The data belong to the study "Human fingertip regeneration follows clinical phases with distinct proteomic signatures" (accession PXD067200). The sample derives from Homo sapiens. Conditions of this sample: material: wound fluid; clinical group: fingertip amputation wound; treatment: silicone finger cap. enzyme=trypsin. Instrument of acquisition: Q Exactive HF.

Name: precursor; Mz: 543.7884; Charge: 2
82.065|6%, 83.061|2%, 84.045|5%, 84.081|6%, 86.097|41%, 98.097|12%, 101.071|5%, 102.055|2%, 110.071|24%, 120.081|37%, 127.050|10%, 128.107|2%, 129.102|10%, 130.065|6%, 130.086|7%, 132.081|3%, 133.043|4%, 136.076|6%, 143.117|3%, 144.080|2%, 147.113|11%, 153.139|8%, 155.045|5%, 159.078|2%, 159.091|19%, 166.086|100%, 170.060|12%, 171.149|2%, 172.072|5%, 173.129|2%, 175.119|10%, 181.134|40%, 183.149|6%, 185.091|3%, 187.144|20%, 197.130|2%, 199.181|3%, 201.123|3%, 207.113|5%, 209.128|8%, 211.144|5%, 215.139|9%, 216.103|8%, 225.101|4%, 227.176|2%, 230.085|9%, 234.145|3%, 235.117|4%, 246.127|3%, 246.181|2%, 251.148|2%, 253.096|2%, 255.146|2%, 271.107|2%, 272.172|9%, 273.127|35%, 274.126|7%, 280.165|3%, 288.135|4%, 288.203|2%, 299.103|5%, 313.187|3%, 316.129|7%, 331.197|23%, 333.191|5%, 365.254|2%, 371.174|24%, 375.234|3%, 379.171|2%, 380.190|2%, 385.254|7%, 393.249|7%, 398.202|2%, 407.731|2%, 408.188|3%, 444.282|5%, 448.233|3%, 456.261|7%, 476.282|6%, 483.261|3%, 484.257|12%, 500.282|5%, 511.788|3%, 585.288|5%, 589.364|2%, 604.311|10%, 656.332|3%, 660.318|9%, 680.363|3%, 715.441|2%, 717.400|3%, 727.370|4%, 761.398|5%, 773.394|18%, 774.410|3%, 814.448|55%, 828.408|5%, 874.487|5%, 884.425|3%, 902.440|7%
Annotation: y1 +K at 147.113, y2 +S at 234.145, y3 +P at 331.197, y4 +L at 444.282, y5 +C[Carbamidomethyl] at 604.311, y6 +I at 717.400, y7 +P at 814.448, y7^2 at 407.731, b2 +[Delta:H(2)C(2)]-VM[Oxidation] at 273.127, b4 +PI at 483.261, y1-18 at 129.102, y1-17 at 130.086, y3-18 at 313.187, b2-64 at 209.128, a1 at 98.097, parent-64^2 at 511.788, internal-PIC[Carbamidomethyl] at 371.174, internal-PIC[Carbamidomethyl]L at 484.257, imm(K-17) at 84.081, imm(L/I) at 86.097, imm(C(cam)) at 133.043
Candidate sequences:
- [Delta:H(2)C(2)]-VM[Oxidation]PIC[Carbamidomethyl]LPSK | 0.90
Modifications: an acetaldehyde adduct on the N-terminus, oxidation on M2 and carbamidomethylation on C5; Mass error: +0.8 ppm; Backbone bonds with an ion: 7 of 8; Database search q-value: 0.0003